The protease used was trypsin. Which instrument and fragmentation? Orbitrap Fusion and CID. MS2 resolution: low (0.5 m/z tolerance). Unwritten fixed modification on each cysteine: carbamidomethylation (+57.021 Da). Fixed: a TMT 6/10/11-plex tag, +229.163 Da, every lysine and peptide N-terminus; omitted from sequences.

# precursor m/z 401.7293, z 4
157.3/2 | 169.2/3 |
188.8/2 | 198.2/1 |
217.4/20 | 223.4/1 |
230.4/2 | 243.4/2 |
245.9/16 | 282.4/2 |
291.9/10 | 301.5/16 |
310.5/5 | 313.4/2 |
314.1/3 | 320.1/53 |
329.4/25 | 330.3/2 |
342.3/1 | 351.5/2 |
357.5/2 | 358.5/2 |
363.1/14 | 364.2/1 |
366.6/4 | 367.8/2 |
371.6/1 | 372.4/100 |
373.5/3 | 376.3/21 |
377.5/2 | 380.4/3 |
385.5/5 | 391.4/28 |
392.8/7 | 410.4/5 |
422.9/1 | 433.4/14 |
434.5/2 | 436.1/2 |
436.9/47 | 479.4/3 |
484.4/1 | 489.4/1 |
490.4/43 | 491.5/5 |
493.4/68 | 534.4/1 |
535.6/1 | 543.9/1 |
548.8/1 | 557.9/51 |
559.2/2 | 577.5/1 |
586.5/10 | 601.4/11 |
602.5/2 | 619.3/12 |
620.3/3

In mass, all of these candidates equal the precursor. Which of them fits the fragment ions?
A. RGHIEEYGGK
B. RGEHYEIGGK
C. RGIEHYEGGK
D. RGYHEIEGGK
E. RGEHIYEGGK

D - RGYHEIEGGK.

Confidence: high
Peaks accounted for: 376.3 [y1+ +K], 188.8 [y1++], 433.4 [y2+ +G], 217.4 [y2++], 490.4 [y3+ +G], 245.9 [y3++], 619.3 [y4+ +E], 436.9 [b5++], 291.9 [b5+++], 493.4 [b6++ +I], 329.4 [b6+++], 557.9 [b7++ +E], 586.5 [b8++ +G], 391.4 [b8+++], 372.4 [b4++ or b7+++], 377.5 [y1+ M+1], 434.5 [y2+ M+1], 491.5 [y3+ M+1], 620.3 [y4+ M+1]